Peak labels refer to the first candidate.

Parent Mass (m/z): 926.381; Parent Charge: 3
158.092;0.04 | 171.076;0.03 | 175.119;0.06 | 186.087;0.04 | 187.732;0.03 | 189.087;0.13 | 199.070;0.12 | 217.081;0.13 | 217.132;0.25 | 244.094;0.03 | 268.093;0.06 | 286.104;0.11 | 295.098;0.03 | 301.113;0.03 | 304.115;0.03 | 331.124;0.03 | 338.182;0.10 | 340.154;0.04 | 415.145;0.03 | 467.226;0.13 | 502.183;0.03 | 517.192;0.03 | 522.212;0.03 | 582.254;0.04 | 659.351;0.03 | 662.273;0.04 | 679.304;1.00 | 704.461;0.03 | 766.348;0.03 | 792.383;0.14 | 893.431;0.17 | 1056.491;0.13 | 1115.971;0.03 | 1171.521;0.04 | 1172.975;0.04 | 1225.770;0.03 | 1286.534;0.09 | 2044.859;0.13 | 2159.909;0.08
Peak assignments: 175.119 [y1 +R]; 338.182 [y2 +Y]; 467.226 [y3 +E]; 582.254 [y4 +D]; 679.304 [y5 +P]; 340.154 [y5++]; 792.383 [y6 +I]; 893.431 [y7 +T]; 1056.491 [y8 +Y]; 1171.521 [y9 +D]; 1286.534 [y10 +D]; 2044.859 [y17]; 2159.909 [y18 +D]; 1115.971 [y19++ +A]; 1172.975 [y20++ +N]; 217.081 [b2 +DT]; 304.115 [b3 +S]; 158.092 [y1-NH3]; 662.273 [y5-NH3]; 199.070 [b2-H2O]; 286.104 [b3-H2O]; 415.145 [b4-H2O]; 189.087 [a2]; 186.087 [internal-NA]; 244.094 [internal-EN]; 301.113 [internal-NAD]; 331.124 [internal-SEN]
Rank 1: DTSENADGQSDENKDDYTIPDEYR (0.99)
PTMs: none
Elemental formula: C112H165N31O52
Calculated monoisotopic mass: 2776.1220 Da
Intensity explained: 83%
Backbone bonds with an ion: 16 of 23
Protein: Matrin-3 (MATR3, P43243)
Protein positions: 757-780
Neutral mass: 2776.121 Da
Residues whose order the peaks leave open: D1-T2, G8-K14

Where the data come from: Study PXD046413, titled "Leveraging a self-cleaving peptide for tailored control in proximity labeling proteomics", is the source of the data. The sample analysed here came from Homo sapiens. Digestion protease: trypsin. What were the spectra measured on? Q Exactive HF. Note that fragments of known charge are reported as if singly charged.